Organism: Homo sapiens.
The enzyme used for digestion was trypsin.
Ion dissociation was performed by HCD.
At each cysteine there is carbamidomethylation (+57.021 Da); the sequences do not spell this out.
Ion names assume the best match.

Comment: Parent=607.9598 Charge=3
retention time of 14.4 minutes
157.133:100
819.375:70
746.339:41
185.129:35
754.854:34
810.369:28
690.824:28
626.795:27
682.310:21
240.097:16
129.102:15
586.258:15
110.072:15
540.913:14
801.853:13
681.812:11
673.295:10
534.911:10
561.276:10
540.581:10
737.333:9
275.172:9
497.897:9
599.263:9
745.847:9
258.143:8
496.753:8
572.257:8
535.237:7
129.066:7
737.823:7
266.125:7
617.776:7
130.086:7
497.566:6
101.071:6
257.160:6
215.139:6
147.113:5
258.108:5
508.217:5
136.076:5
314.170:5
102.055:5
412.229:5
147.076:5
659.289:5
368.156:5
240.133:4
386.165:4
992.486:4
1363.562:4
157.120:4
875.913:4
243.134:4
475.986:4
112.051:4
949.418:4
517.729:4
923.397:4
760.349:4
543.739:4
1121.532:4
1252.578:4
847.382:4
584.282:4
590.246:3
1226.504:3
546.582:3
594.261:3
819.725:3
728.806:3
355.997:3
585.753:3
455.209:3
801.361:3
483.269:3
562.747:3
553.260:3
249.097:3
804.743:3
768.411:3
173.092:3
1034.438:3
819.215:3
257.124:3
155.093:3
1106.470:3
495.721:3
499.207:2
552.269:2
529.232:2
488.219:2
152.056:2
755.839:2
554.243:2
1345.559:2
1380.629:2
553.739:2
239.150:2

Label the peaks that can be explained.
147.113: y1 +K
275.172: y2 +Q
412.229: y3 +H
483.269: y4 +A
768.411: y6 +RE
496.753: y8^2 +SH
1121.532: y9 +E
561.276: y9^2
1252.578: y10 +M
626.795: y10^2
1380.629: y11 +Q
690.824: y11^2
754.854: y12^2 +Q
819.375: y13^2 +E
546.582: y13^3
875.913: y14^2 +L
584.282: y14^3
185.129: b2 +AL
314.170: b3 +E
129.102: y1-H2O
130.086: y1-NH3
257.160: y2-H2O
258.143: y2-NH3
681.812: y11-H2O^2
682.310: y11-NH3^2
745.847: y12-H2O^2
746.339: y12-NH3^2
810.369: y13-H2O^2
553.260: b5-NH3
157.133: a2
215.139: int. LE-CO
240.097: int. EQ-H2O
243.134: int. LE
257.124: int. QQ
258.108: int. EQ
266.125: int. HQ
368.156: int. EQQ-H2O
386.165: int. EQQ
101.071: immonium Q
102.055: immonium E
110.072: immonium H

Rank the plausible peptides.
1. ALEQQMESHREAHQK [0.99]